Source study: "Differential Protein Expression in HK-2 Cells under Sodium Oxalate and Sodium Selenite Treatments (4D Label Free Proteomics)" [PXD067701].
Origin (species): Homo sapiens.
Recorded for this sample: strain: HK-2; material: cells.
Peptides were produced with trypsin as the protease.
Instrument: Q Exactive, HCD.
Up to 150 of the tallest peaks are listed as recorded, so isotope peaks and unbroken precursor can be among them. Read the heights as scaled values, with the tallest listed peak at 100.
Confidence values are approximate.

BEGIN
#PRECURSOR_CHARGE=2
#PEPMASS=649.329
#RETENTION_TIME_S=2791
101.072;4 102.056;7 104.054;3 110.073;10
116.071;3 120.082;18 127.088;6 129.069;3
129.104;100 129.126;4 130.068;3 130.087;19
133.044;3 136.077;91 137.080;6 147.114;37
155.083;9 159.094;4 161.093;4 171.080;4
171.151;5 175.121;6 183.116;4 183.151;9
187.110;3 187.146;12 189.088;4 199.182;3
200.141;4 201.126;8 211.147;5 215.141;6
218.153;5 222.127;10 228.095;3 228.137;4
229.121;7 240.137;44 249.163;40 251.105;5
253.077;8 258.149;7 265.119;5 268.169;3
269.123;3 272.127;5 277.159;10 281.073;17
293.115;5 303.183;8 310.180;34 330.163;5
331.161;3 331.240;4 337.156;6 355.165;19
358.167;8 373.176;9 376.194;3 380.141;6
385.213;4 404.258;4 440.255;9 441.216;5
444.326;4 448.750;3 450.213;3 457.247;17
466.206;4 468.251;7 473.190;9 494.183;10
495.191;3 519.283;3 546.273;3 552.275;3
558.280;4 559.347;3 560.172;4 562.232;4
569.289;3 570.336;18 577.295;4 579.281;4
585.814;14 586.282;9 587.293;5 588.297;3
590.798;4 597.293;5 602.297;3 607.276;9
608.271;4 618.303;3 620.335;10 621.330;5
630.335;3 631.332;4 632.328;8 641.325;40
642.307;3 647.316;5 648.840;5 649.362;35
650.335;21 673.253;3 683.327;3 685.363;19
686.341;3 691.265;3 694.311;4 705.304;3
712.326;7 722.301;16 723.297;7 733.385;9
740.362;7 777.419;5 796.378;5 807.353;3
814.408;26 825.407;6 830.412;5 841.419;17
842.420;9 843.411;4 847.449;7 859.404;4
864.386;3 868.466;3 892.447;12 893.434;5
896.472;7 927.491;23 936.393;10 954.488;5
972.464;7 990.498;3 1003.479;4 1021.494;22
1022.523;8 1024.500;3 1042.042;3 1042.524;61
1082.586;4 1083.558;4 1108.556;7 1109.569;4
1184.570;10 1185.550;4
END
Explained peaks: Imm-E = 102.056; Imm-M = 104.054; y1-H2O = 129.104; y1-NH3 = 130.087; Imm-Y = 136.077; Imm-Y iso1 = 137.080; y1 = 147.114; y2-H2O = 200.141; y2-NH3 = 201.126; y2 = 218.153; a2 = 249.163; b2 = 277.159; y3 = 331.240; y4 = 444.326; y5 = 559.347; b5 = 608.271; y7 = 777.419; y8 = 892.447; y9-H2O = 1003.479; y9 = 1021.494; y10 = 1184.570
Peptide candidates:
* IYEDSMDLIAK, fairly confident, 95%
Share of listed intensity explained: 28%; Backbone bonds with an ion: 10 of 10; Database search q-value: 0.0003; Source protein: Citrate synthase, mitochondrial (CS, O75390); Species: Homo sapiens; Peptide ends: one end was not made by the enzyme